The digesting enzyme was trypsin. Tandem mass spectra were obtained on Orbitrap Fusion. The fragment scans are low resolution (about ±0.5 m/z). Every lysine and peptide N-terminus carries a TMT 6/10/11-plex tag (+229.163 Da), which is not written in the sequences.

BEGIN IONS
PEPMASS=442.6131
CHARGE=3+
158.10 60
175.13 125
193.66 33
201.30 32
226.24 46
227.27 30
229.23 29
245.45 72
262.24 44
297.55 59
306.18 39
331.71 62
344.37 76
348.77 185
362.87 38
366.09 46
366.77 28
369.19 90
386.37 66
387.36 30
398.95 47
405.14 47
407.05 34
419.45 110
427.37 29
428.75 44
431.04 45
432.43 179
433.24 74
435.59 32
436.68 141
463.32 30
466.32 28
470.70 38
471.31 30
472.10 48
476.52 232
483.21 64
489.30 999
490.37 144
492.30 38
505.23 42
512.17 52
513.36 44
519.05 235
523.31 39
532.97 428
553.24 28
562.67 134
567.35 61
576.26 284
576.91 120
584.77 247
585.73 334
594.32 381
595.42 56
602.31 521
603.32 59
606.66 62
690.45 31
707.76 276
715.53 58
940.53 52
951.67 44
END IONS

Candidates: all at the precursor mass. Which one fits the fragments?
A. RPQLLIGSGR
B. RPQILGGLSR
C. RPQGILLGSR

B = RPQILGGLSR. Matches (b and y ions) = 14 for A, 19 for B and 12 for C.

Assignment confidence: near certain, 99%
Peak annotations: 489.30 (y5), 602.31 (y6), 532.97 (b8 2+), 594.32 (b3-NH3), 576.26 (b9 2+), 476.52 (b7 2+), 432.43 (y4), 490.37 (y5 M+1), 436.68 (p-H2O 3+), 175.13 (y1), 419.45 (b5 2+), 386.37 (b1), 483.21 (b2), 603.32 (y6 M+1), 715.53 (y7), 595.42 (b3-NH3 M+1), 940.53 (y9), 262.24 (y2), 951.67 (b7), 466.32 (b2-NH3)